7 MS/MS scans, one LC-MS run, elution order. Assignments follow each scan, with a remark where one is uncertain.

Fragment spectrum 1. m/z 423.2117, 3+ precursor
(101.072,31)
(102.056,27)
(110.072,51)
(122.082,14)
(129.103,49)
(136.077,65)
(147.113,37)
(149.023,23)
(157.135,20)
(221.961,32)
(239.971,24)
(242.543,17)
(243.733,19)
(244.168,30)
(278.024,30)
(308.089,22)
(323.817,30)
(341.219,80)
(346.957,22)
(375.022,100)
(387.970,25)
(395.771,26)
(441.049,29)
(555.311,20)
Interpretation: unknown

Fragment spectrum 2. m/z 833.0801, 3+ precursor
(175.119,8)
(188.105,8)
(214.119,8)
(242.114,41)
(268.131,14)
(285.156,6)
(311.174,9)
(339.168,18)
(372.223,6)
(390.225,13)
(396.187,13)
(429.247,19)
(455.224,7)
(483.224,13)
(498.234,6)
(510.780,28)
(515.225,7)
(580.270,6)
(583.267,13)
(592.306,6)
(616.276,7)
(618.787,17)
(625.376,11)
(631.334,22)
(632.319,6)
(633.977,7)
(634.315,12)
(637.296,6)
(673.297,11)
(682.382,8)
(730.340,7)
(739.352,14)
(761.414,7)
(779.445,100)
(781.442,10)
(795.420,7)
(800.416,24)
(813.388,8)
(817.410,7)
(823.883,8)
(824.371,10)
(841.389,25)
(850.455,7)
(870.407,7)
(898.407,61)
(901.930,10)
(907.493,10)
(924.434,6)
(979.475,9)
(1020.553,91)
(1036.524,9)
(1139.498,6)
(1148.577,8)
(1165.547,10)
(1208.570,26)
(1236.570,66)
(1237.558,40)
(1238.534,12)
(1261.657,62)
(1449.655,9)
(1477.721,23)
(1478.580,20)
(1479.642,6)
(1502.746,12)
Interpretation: no confident match

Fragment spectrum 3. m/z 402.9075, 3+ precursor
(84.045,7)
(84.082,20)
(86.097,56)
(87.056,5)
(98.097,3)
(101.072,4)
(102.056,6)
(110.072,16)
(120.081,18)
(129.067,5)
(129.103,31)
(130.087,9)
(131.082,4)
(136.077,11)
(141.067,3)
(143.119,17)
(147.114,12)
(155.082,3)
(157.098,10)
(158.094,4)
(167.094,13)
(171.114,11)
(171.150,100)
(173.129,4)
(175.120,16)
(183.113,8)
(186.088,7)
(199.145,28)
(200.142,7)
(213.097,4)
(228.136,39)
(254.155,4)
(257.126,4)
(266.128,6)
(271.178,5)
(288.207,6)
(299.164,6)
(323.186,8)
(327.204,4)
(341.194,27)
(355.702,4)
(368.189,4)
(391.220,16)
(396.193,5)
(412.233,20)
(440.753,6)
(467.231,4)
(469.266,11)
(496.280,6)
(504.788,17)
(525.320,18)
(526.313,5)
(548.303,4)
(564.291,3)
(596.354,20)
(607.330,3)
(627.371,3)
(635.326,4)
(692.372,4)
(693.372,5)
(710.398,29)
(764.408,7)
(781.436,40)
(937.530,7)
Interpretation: VGVGIRSSYIR
How sure: 60%
Runners-up: none
Fragment annotation: y1 = 175.12, y2 = 288.21, y6 = 781.44, y6^2 = 391.22, b2 = 157.10, y1-NH3 = 158.09, y2-NH3 = 271.18, y6-NH3 = 764.41, a2 = 129.10, int. GVGI = 327.20, L/I immonium = 86.10, Y immonium = 136.08

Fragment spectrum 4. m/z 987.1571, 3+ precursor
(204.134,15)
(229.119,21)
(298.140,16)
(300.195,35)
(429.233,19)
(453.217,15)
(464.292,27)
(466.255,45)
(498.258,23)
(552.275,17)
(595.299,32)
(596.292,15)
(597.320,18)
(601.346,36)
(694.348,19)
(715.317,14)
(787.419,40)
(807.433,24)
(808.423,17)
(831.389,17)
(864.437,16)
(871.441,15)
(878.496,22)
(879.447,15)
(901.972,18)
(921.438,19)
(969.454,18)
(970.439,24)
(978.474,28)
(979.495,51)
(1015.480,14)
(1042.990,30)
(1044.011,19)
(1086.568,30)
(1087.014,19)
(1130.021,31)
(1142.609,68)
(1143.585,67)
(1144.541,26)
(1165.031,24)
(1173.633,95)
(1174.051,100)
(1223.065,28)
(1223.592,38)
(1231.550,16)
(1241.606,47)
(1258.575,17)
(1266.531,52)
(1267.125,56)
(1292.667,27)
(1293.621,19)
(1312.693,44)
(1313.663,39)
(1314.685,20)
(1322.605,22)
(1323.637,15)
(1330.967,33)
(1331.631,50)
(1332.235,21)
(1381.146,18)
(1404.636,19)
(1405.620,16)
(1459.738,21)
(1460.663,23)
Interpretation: no peptide assigned

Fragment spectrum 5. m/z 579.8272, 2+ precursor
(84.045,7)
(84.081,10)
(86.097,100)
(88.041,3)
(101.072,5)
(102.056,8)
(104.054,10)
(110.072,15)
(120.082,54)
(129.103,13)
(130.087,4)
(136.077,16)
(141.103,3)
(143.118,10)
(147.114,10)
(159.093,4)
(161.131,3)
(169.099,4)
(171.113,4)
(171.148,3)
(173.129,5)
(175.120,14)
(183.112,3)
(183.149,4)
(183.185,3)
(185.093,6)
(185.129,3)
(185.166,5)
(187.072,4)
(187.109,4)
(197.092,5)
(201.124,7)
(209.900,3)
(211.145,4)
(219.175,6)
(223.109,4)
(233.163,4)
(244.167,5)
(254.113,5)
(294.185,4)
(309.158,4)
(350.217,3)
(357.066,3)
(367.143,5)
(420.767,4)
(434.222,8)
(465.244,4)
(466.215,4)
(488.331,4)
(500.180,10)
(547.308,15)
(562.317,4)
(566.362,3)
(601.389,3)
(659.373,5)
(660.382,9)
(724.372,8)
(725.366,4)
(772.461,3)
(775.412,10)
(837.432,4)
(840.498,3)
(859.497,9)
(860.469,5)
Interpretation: DALSLEEILR
How sure: 60%
Runners-up: none
Fragment annotation: y1 = 175.12, y5 = 659.37, y6 = 772.46, y7 = 859.50, b2 = 187.07, a1 = 88.04, E-H2O immonium = 84.05, L/I immonium = 86.10, E immonium = 102.06

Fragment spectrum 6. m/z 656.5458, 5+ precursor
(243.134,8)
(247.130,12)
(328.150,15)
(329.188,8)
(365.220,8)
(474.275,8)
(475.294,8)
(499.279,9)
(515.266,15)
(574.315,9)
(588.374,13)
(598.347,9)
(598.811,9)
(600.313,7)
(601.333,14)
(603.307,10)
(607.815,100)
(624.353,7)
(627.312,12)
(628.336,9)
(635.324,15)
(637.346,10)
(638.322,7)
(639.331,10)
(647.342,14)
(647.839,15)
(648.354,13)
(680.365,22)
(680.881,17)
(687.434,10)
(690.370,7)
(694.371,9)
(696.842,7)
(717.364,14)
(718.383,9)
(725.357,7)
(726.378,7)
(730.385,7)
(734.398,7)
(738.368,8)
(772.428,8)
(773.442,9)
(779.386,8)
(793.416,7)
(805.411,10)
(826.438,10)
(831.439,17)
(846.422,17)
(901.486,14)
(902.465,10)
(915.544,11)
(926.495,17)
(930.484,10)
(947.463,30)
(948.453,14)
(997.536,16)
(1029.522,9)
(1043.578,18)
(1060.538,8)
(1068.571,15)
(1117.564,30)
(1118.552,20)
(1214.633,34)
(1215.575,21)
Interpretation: unassigned

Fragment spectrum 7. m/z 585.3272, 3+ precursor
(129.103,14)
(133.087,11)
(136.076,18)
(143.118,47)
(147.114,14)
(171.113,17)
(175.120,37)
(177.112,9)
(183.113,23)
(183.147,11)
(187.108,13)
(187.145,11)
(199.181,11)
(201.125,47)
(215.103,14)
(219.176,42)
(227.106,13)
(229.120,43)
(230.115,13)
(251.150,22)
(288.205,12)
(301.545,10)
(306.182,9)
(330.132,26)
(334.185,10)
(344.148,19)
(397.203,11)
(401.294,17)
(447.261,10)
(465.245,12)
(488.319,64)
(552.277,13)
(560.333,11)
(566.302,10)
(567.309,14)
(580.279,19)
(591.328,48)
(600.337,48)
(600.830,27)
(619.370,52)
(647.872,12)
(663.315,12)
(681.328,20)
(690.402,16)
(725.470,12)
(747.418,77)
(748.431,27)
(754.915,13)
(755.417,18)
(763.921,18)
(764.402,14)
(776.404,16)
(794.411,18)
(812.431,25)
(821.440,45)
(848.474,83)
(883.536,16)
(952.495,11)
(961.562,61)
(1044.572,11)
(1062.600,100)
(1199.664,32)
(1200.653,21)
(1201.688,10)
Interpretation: unidentified

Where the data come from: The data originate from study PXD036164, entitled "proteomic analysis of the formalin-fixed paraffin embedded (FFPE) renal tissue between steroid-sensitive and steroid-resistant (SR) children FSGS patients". Organism of origin: Homo sapiens. The sample: material: kidney biopsy, formalin-fixed paraffin-embedded; clinical group: focal segmental glomerulosclerosis (children). Digestion: trypsin. MS instrument: Q Exactive HF | fragmentation: HCD.